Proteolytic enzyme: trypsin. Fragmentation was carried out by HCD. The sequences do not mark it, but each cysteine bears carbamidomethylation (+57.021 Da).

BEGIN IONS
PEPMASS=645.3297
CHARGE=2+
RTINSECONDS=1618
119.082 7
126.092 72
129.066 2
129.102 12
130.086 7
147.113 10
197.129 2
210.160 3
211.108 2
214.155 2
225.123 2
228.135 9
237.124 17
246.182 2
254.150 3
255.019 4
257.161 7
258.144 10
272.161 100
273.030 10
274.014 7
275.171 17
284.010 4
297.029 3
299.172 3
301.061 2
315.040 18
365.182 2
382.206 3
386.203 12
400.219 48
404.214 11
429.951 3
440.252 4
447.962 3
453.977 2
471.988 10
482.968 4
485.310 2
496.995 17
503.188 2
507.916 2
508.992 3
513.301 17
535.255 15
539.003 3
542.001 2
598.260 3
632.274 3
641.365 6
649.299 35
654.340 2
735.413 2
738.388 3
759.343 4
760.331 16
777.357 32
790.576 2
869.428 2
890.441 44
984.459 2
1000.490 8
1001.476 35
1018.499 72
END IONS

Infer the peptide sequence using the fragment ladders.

In neutral form, the 2+ precursor at m/z 645.3297 has a mass of 1288.645 Da.

Beginning at water plus a proton (19.018), read the y ions from the C-terminus:
y1 147.113: +128.095 = K
y2 275.171: +128.058 = Q
y3 404.214: +129.043 = E
y4 535.255: +131.041 = M
y5 649.299: +114.044 = N
y6 777.357: +128.058 = Q
y7 890.441: +113.084 = L/I
y8 1018.499: +128.058 = Q
What is left from the last y ion to MH+: 271.15 = an open gap

We read the b series from the N-terminus, starting from a proton (1.007):
b(n) 272.161: +271.154 = an open gap
b(n) 400.219: +128.058 = Q
b(n) 513.301: +113.082 = L/I
b(n) 641.365: +128.064 = Q

Together the steps give (271.154 Da)QLQNMEQK, with each open stretch written as its mass. I and L are not distinguished.

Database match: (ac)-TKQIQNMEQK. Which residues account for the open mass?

271.154 Da is (ac)-TK, whose residues add up to 271.153.
Whole peptide: calculated 1288.645 Da, measured 1288.645.

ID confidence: fairly confident, 95%
Explained peaks: 129.102 y1-H2O, 130.086 y1-NH3, 147.113 y1, 254.150 b2-H2O, 257.161 y2-H2O, 258.144 y2-NH3, 272.161 b2, 275.171 y2, 382.206 b3-H2O, 386.203 y3-H2O, 400.219 b3, 404.214 y3, 485.310 a4, 503.188 internal-QNME, 513.301 b4, 535.255 y4, 632.274 y5-NH3, 641.365 b5, 649.299 y5, 759.343 y6-H2O, 760.331 y6-NH3, 777.357 y6, 890.441 y7, 1000.490 y8-H2O, 1001.476 y8-NH3, 1018.499 y8